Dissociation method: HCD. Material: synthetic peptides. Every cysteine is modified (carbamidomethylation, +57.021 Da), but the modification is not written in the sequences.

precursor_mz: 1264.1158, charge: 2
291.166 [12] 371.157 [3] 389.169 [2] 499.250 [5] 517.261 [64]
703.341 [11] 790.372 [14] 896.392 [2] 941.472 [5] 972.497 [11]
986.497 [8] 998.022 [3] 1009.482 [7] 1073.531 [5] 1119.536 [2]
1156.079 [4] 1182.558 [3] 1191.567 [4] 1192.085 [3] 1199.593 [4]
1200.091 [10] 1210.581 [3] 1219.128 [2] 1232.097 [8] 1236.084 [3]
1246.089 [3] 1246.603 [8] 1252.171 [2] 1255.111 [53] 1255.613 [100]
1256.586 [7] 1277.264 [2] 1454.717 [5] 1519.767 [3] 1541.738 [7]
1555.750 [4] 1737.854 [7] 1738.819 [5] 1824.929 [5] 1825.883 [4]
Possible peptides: {"ESGCVLGLRPGAQESPVSWPEGSK": "near certain"}
Modified residues: only the fixed ones
Calculated monoisotopic mass: 2526.2173 Da
Explained intensity: 83%
Bond coverage: 12 of 23
Explained peaks:
ion	m/z
y3 +GSK	291.166
y5 +PE	517.261
y6 +W	703.341
y7 +S	790.372
y9 +PV	986.497
y10 +S	1073.531
y15	1555.750
y17 +LR	1824.929
y18^2+ +G	941.472
y19^2+ +L	998.022
y22^2+ +GCV	1156.079
y23^2+ +S	1199.593
b9	972.497
b14	1454.717
b15 +S	1541.738
b17 +PV	1737.854
y5-18	499.250
b23-17^2+	1182.558
parent-18^2+	1255.111
parent-17^2+	1255.613
internal PEGS	371.157
y23^2+ 13C	1200.091